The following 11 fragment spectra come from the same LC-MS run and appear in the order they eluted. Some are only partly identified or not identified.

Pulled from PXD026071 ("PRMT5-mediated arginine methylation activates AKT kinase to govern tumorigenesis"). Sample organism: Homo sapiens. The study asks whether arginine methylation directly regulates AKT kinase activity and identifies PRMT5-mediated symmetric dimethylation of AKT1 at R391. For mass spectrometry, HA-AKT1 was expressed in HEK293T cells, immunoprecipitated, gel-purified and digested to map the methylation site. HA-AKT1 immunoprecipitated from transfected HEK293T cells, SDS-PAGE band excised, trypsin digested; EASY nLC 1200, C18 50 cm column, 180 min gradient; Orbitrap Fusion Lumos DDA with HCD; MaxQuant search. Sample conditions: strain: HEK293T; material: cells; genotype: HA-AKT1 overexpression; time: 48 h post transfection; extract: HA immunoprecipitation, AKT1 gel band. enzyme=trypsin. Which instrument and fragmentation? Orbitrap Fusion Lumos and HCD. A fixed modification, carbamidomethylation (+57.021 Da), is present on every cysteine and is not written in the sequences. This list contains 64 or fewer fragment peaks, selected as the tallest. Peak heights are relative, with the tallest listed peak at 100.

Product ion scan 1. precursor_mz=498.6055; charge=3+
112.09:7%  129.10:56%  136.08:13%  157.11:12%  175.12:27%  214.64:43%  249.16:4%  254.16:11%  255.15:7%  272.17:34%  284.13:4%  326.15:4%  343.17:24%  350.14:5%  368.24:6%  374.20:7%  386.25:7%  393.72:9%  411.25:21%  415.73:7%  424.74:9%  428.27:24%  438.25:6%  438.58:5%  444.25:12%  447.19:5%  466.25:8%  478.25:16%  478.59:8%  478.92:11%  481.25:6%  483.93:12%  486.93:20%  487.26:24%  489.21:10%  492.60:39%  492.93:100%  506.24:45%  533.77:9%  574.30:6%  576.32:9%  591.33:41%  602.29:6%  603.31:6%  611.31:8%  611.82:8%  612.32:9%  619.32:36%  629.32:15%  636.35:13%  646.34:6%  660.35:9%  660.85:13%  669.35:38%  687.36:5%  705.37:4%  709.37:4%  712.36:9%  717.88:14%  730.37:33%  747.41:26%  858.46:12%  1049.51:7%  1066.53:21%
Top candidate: RGEYIKTW[+31.9898]RPR
Match probability: 90%
PTMs: dioxidation on W8
Elemental formula: C66H104N22O18
Mass error: +3.2 ppm
Backbone bonds with an ion: 9 of 10
Ion assignments: y1 (175.12) | y2 (272.17) | y3 (428.27) | y3^2 (214.64) | y4 (646.34) | y5^2 (374.20) | y6^2 (438.25) | y8^2 (576.32) | y10^2 (669.35) | b3 (343.17) | b4 (506.24) | b5 (619.32) | b6 (747.41) | b7^2 (424.74) | b8 (1066.53) | b8^2 (533.77) | b9^2 (611.82) | b10^2 (660.35) | y1-H2O (157.11) | y2-H2O (254.16) | y2-NH3 (255.15) | y3-NH3 (411.25) | y4-NH3 (629.32) | y5-NH3 (730.37) | y6-NH3 (858.46) | y10-NH3^2 (660.85) | b3-NH3 (326.15) | b4-NH3 (489.21) | b5-NH3 (602.29) | b7-H2O^2 (415.73) | b8-NH3 (1049.51) | b9-NH3^2 (603.31) | a5 (591.33) | parent-H2O^3 (492.60) | parent-NH3^3 (492.93) | internal-GEY (350.14) | R-NH3 immonium (112.09) | Y immonium (136.08) | b9^2 iso1 (612.32)

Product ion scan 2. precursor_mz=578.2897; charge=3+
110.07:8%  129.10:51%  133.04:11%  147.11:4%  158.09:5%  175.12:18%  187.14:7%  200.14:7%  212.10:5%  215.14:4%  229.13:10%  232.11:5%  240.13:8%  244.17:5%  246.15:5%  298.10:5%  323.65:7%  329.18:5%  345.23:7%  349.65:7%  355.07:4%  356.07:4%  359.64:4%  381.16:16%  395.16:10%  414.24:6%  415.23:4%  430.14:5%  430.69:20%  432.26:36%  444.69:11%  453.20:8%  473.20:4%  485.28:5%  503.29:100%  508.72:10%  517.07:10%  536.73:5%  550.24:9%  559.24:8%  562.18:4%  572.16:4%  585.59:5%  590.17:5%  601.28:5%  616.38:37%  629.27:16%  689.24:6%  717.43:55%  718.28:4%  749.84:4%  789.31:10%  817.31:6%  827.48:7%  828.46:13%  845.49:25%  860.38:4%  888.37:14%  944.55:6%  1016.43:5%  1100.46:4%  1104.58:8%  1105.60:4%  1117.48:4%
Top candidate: AKEM[+31.9898]HCVQTIASVAR
Match probability: 85%
PTMs: dioxidation on M4
Elemental formula: C70H121N23O24S2
Mass error: +4.4 ppm
Backbone bonds with an ion: 12 of 14
Source protein: GATOR2 complex protein WDR24 (WDR24, Q96S15)
Protein positions: 242-256
Species: Homo sapiens
Ion assignments: y1 (175.12) | y2 (246.15) | y3 (345.23) | y4 (432.26) | y5 (503.29) | y6 (616.38) | y7 (717.43) | y8 (845.49) | y9 (944.55) | y10 (1104.58) | b2 (200.14) | b3 (329.18) | b5 (629.27) | b6 (789.31) | b6^2 (395.16) | b7 (888.37) | b7^2 (444.69) | b8 (1016.43) | b8^2 (508.72) | b9 (1117.48) | b9^2 (559.24) | y1-NH3 (158.09) | y2-NH3 (229.13) | y4-H2O (414.24) | y4-NH3 (415.23) | y5-H2O (485.28) | y8-H2O (827.48) | y8-NH3 (828.46) | b9-NH3 (1100.46) | b9-H2O^2 (550.24) | a5 (601.28) | a7 (860.38) | internal-TI-CO (187.14) | internal-TI (215.14) | internal-HC (298.10) | internal-EM[+31.9898]H (430.14) | internal-EM[+31.9898]HC (590.17) | H immonium (110.07) | C(cam) immonium (133.04)

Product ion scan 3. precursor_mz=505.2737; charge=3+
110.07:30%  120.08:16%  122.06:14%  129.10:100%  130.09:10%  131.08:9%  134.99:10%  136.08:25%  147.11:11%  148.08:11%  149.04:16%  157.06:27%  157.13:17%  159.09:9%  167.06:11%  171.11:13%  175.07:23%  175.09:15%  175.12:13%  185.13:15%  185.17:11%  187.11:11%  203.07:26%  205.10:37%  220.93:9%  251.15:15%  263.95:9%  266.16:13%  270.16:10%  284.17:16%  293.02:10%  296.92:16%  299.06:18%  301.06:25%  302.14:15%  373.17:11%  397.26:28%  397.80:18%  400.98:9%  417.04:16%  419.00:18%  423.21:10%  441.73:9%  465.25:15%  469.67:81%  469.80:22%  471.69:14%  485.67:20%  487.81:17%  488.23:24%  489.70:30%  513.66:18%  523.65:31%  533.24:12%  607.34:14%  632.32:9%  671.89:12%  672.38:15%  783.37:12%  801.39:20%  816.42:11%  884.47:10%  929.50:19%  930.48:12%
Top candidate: SDVAIVKEGW[+31.9898]LHK
Match probability: 85%
PTMs: dioxidation on W10
Elemental formula: C68H108N18O21
Mass error: +3.7 ppm
Backbone bonds with an ion: 8 of 12
Source protein: RAC-alpha serine/threonine-protein kinase (AKT1, P31749)
Protein positions: 2-14
Species: Homo sapiens
Ion assignments: y1 (147.11) | y2 (284.17) | y3 (397.26) | y6 (801.39) | y7^2 (465.25) | b2 (203.07) | b3 (302.14) | b4 (373.17) | y1-H2O (129.10) | y1-NH3 (130.09) | y2-H2O (266.16) | y6-H2O (783.37) | b9-NH3^2 (441.73) | a2 (175.07) | H immonium (110.07) | W immonium (159.09)

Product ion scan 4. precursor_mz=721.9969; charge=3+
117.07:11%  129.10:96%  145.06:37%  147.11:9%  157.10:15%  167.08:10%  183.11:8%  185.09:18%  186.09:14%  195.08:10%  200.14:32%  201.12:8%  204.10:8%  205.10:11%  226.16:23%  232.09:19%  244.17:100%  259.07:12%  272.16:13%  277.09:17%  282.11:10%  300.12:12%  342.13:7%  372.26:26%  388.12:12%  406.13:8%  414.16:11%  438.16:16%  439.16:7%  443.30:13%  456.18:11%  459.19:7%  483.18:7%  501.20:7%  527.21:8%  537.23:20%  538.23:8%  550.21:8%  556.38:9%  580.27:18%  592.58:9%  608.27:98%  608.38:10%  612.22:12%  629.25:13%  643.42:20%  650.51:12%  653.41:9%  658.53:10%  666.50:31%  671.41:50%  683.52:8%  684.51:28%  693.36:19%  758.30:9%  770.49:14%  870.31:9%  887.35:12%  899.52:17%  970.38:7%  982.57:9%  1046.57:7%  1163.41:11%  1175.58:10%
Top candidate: SGSPSDNSGAEEM[+15.9949]EVS[+27.9949]LAKPK
Match probability: 90%
PTMs: oxidation on M13 and formylation on S16
Elemental formula: C87H142N24O38S
Mass error: +2.4 ppm
Backbone bonds with an ion: 12 of 20
Source protein: RAC-alpha serine/threonine-protein kinase (AKT1, P31749)
Protein positions: 122-142
Species: Homo sapiens
Ion assignments: y1 (147.11) | y2 (244.17) | y3 (372.26) | y4 (443.30) | y5 (556.38) | y6 (671.41) | y7 (770.49) | y8 (899.52) | y9 (1046.57) | y10 (1175.58) | b2 (145.06) | b3 (232.09) | y1-H2O (129.10) | y2-H2O (226.16) | y6-H2O (653.41) | a2 (117.07) | a3 (204.10) | internal-PSD-H2O (282.11) | internal-PSD (300.12) | internal-EEM[+15.9949]-H2O (388.12) | internal-EEM[+15.9949] (406.13) | internal-PSDN (414.16) | internal-PSDNS (501.20)

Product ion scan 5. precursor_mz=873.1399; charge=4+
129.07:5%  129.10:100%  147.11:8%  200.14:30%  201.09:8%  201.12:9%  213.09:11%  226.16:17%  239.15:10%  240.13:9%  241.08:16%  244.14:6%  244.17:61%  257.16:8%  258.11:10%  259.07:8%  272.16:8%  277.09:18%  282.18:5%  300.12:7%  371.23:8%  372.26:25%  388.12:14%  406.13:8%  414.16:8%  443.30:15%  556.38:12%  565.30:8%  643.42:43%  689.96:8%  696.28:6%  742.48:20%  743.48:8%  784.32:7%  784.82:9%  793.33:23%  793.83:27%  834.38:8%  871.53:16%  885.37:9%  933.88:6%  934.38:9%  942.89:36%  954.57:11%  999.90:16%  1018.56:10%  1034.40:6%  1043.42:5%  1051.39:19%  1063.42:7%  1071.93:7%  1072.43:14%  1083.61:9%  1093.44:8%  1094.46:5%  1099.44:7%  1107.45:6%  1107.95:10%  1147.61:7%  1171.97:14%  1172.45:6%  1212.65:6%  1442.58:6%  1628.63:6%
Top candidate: KQEEEEM[+31.9898]DFRSGSPSDNSGAEEM[+15.9949]EVSLAKPK
Match probability: 80%
Ion assignments: y1 (147.11) | y2 (244.17) | y3 (372.26) | y4 (443.30) | y5 (556.38) | y6 (643.42) | y7 (742.48) | y8 (871.53) | y9 (1018.56) | y10 (1147.61) | b2 (257.16) | b8 (1051.39) | b13^2 (793.33) | b15^2 (885.37) | b16^2 (942.89) | b17^2 (999.90) | b18^2 (1043.42) | b19^2 (1071.93) | b20^2 (1107.45) | b21^2 (1171.97) | y1-H2O (129.10) | y2-H2O (226.16) | y9-CH4SO (954.57) | y10-CH4SO (1083.61) | y10-H2O^2 (565.30) | y11-CH4SO (1212.65) | b2-H2O (239.15) | b2-NH3 (240.13) | b13-H2O^2 (784.32) | b13-NH3^2 (784.82) | b16-H2O^2 (933.88) | b16-NH3^2 (934.38) | b19-NH3^2 (1063.42) | internal-GA (129.07) | internal-AK (200.14) | internal-AE (201.09) | internal-SL (201.12) | internal-RS (244.14) | internal-QE (258.11) | internal-SLA (272.16) | internal-EM[+15.9949] (277.09) | internal-PSD (300.12) | internal-VSLA (371.23) | internal-EEM[+15.9949]-H2O (388.12) | internal-EEM[+15.9949] (406.13) | internal-PSDN (414.16) | b13^2 iso1 (793.83) | b19^2 iso1 (1072.43) | b20^2 iso1 (1107.95)

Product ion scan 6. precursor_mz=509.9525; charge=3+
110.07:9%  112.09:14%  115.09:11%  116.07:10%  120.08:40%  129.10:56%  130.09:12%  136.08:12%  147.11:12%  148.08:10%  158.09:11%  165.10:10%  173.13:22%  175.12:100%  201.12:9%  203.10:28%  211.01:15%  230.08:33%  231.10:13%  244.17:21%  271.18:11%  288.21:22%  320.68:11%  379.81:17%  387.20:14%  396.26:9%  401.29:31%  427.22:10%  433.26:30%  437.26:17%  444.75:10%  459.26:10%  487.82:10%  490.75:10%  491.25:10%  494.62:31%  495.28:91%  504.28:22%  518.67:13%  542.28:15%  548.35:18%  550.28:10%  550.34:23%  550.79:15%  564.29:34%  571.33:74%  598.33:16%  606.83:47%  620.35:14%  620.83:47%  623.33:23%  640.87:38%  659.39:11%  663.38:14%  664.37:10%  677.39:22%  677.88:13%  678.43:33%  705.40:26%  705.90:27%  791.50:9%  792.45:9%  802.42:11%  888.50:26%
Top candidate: TERPRPNT[+27.9949]FIIR
Match probability: 85%
PTMs: formylation on T8
Elemental formula: C67H110N22O19
Mass error: +2.6 ppm
Backbone bonds with an ion: 7 of 11
Source protein: RAC-alpha serine/threonine-protein kinase (AKT1, P31749)
Protein positions: 65-76
Species: Homo sapiens
Ion assignments: y1 (175.12) | y2 (288.21) | y3 (401.29) | y4 (548.35) | y7 (888.50) | y7^2 (444.75) | y9^2 (571.33) | y10^3 (433.26) | b2 (231.10) | b3 (387.20) | b5^2 (320.68) | b8^2 (490.75) | b9^2 (564.29) | b10^2 (620.83) | y1-NH3 (158.09) | y2-NH3 (271.18) | y5-H2O (659.39) | y10-NH3^2 (640.87) | y11-NH3^2 (705.40) | b5-NH3 (623.33) | a2 (203.10) | parent-NH3^3 (504.28) | R-NH3 immonium (112.09) | F immonium (120.08) | b8^2 iso1 (491.25) | y11-NH3^2 iso1 (705.90)

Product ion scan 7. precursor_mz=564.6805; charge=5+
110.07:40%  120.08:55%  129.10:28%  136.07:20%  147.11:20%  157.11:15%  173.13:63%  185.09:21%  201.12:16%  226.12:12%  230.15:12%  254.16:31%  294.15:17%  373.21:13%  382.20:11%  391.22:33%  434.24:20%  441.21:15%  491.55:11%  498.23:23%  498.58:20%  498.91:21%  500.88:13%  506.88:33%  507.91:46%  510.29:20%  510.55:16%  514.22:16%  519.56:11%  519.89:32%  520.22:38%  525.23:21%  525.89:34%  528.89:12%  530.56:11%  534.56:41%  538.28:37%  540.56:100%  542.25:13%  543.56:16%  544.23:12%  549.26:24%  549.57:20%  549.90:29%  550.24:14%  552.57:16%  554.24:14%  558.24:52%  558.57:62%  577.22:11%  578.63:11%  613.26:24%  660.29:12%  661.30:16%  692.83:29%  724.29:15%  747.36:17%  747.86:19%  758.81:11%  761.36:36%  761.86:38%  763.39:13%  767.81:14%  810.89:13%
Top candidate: TVNKVCFHPTEAHVLLSGSQDGFM[+15.9949]K picked at isotope +1
Match probability: 85%
PTMs: oxidation on M24
Elemental formula: C123H192N34O38S2
Backbone bonds with an ion: 10 of 24
Source protein: GATOR2 complex protein WDR24 (WDR24, Q96S15)
Protein positions: 122-146
Species: Homo sapiens
Ion assignments: y1 (147.11) | y2 (294.15) | y3 (441.21) | y4 (498.23) | y5 (613.26) | b2 (201.12) | b12^2 (692.83) | b13^2 (761.36) | b13^3 (507.91) | b14^2 (810.89) | b15^3 (578.63) | y1-H2O (129.10) | y2-CH4SO (230.15) | y4-CH4SO (434.24) | y5-CH4SO (549.26) | y6-NH3 (724.29) | a2 (173.13) | internal-VCFH (544.23) | H immonium (110.07) | F immonium (120.08) | b13^2 iso1 (761.86)

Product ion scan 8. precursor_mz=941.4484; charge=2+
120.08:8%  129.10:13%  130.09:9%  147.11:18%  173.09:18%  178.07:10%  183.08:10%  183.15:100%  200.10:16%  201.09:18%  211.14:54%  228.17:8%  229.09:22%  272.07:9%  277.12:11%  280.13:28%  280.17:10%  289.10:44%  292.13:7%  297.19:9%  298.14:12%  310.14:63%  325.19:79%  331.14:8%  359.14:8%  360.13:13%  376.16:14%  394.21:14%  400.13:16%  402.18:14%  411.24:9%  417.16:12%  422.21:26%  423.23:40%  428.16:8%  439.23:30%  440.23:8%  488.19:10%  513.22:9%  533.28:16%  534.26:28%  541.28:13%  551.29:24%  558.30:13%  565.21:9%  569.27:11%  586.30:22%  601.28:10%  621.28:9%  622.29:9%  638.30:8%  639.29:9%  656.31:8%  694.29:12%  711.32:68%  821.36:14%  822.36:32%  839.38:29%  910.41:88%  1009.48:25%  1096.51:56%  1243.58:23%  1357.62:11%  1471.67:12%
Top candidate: EAPLNNFSVAQCQLM[+31.9898]K
Match probability: 90%
PTMs: dioxidation on M15
Elemental formula: C79H128N22O27S2
Mass error: +3.3 ppm
Backbone bonds with an ion: 14 of 15
Source protein: RAC-alpha serine/threonine-protein kinase (AKT1, P31749)
Protein positions: 49-64
Species: Homo sapiens
Ion assignments: y1 (147.11) | y2 (310.14) | y3 (423.23) | y4 (551.29) | y5 (711.32) | y6 (839.38) | y7 (910.41) | y8 (1009.48) | y9 (1096.51) | y10 (1243.58) | y11 (1357.62) | y12 (1471.67) | b2 (201.09) | b3 (298.14) | y1-H2O (129.10) | y1-NH3 (130.09) | y2-H2O (292.13) | y4-H2O (533.28) | y4-NH3 (534.26) | y5-NH3 (694.29) | y6-NH3 (822.36) | b2-H2O (183.08) | b3-H2O (280.13) | a2 (173.09) | internal-PL-CO (183.15) | internal-AQ (200.10) | internal-PL (211.14) | internal-NN (229.09) | internal-LM[+31.9898] (277.12) | internal-QC (289.10) | internal-PLN (325.19) | internal-AQC (360.13) | internal-NNF (376.16) | internal-CQL (402.18) | internal-QCQ (417.16) | internal-PLNN (439.23) | internal-AQCQ (488.19) | internal-CQLM[+31.9898] (565.21) | internal-PLNNF (586.30) | F immonium (120.08)

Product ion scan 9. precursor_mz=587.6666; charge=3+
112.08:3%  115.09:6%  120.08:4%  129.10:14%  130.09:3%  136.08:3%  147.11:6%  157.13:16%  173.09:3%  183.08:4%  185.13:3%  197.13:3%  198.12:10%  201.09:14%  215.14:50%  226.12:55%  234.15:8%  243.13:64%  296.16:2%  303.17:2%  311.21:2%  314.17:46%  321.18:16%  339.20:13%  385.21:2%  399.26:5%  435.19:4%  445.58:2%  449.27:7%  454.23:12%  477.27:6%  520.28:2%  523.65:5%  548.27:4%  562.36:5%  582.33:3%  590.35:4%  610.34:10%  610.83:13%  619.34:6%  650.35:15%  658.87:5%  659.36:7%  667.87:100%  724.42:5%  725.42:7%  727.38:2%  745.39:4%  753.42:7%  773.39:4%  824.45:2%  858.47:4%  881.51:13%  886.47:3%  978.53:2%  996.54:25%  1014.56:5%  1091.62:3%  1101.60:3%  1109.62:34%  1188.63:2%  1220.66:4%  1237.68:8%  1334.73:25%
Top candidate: IEAIPQIDKYLK[+27.9949]SSK
Match probability: 55%
Lower-ranked matches: IEAIPQIDK[+27.9949]YLKSSK (35%)
These differ only in where the modification sits.
Source protein: Glutathione S-transferase class-mu 26 kDa isozyme (P08515)
Protein positions: 183-197
Species: Schistosoma japonicum
Ion assignments (best match): y1 (147.11) | y2 (234.15) | y3 (321.18) | y4 (477.27) | y5 (590.35) | y6 (753.42) | y7 (881.51) | y8 (996.54) | y9 (1109.62) | y10 (1237.68) | y10^2 (619.34) | y11 (1334.73) | y11^2 (667.87) | y12^2 (724.42) | y14^2 (824.45) | b2 (243.13) | b3 (314.17) | y1-H2O (129.10) | y1-NH3 (130.09) | y3-H2O (303.17) | y8-H2O (978.53) | y9-H2O (1091.62) | y10-NH3 (1220.66) | y10-H2O^2 (610.34) | y10-NH3^2 (610.83) | y11-H2O^2 (658.87) | y11-NH3^2 (659.36) | b3-H2O (296.16) | a2 (215.14) | internal-AI-CO (157.13) | internal-EA-CO (173.09) | internal-EA-H2O (183.08) | internal-AI (185.13) | internal-PQ-CO (198.12) | internal-EA (201.09) | internal-PQ (226.12) | internal-IPQ (339.20) | internal-PQID (454.23) | internal-IDKY (520.28) | internal-PQIDK (582.33) | internal-PQIDKY (745.39) | Y immonium (136.08)

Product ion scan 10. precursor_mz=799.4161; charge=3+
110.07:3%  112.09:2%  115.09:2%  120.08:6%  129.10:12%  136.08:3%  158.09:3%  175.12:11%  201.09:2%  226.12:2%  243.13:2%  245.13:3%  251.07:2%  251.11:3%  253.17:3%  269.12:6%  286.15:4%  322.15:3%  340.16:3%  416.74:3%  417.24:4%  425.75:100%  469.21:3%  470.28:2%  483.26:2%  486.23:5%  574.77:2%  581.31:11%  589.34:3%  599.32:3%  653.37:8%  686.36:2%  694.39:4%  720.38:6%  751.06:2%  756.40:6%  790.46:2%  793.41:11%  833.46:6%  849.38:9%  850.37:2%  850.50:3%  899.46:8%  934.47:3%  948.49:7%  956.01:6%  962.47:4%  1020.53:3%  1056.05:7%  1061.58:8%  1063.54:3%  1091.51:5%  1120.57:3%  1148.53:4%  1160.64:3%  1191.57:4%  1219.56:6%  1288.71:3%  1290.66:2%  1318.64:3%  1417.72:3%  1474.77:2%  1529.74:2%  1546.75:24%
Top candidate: ERAEISM[+31.9898]LEGAVLDIRYGVSR
Match probability: 90%
PTMs: dioxidation on M7
Elemental formula: C101H170N30O35S
Mass error: +4.1 ppm
Backbone bonds with an ion: 16 of 20
Source protein: Glutathione S-transferase class-mu 26 kDa isozyme (P08515)
Protein positions: 88-108
Species: Schistosoma japonicum
Ion assignments: y1 (175.12) | y5 (581.31) | y7 (850.50) | y7^2 (425.75) | y8^2 (483.26) | y10^2 (589.34) | y12^2 (653.37) | y16^2 (899.46) | y17^2 (956.01) | y18^2 (1020.53) | y19^2 (1056.05) | y20^3 (756.40) | b2 (286.15) | b4 (486.23) | b5 (599.32) | b6 (686.36) | b7 (849.38) | b8 (962.47) | b9 (1091.51) | b10 (1148.53) | b10^2 (574.77) | b11 (1219.56) | b12 (1318.64) | b14 (1546.75) | y1-NH3 (158.09) | y2-NH3 (245.13) | y6-NH3 (720.38) | y7-NH3 (833.46) | y7-H2O^2 (416.74) | y7-NH3^2 (417.24) | y8-NH3 (948.49) | y9-NH3 (1061.58) | y10-NH3 (1160.64) | y12-NH3 (1288.71) | b2-NH3 (269.12) | b3-NH3 (340.16) | b4-NH3 (469.21) | b14-NH3 (1529.74) | a8 (934.47) | a11 (1191.57) | parent-H2O^3 (793.41) | internal-AE (201.09) | internal-EI (243.13) | internal-SM[+31.9898] (251.07) | R-NH3 immonium (112.09) | Y immonium (136.08)

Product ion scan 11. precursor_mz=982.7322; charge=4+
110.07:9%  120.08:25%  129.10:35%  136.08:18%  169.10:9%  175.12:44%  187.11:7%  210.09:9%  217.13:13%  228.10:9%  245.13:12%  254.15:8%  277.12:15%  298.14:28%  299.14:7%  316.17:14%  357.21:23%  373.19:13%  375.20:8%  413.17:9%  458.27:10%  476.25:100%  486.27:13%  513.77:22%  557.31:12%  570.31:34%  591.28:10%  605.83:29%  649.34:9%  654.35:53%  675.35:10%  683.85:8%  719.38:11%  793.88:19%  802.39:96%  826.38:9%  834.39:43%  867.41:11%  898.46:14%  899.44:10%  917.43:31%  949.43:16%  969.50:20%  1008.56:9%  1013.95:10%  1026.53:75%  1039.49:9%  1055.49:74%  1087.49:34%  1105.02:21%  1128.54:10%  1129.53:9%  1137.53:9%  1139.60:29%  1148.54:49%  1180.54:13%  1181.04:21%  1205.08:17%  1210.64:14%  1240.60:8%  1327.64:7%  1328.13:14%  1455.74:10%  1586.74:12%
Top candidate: KLDPAEPFAGLASSALSVFETEPGGGGMRW[+31.9898]FVDTAER
Match probability: 75%
Lower-ranked matches: KLDPAEPFAGLASSALSVFETEPGGGGM[+31.9898]RWFVDTAER (10%)
These differ only in where the modification sits.
Source protein: GATOR2 complex protein WDR24 (WDR24, Q96S15)
Protein positions: 382-418
Species: Homo sapiens
Ion assignments (best match): y1 (175.12) | y3 (375.20) | y4 (476.25) | y5 (591.28) | y8 (1055.49) | y15^2 (834.39) | y17^2 (949.43) | y18^2 (1013.95) | y19^2 (1087.49) | y21^2 (1180.54) | b3 (357.21) | b6 (654.35) | b8 (898.46) | b9 (969.50) | b10 (1026.53) | b10^2 (513.77) | b11 (1139.60) | b11^2 (570.31) | b12 (1210.64) | b12^2 (605.83) | b13^2 (649.34) | b15 (1455.74) | b5-H2O^2 (254.15) | b14-H2O^2 (683.85) | b15-H2O^2 (719.38) | internal-PA (169.10) | internal-SV (187.11) | internal-PF-CO (217.13) | internal-PF (245.13) | internal-FE (277.12) | internal-PAE (298.14) | internal-PFA (316.17) | internal-PFAG (373.19) | internal-DPAE (413.17) | internal-PFAGL (486.27) | internal-PFAGLA (557.31) | F immonium (120.08) | y21^2 iso1 (1181.04)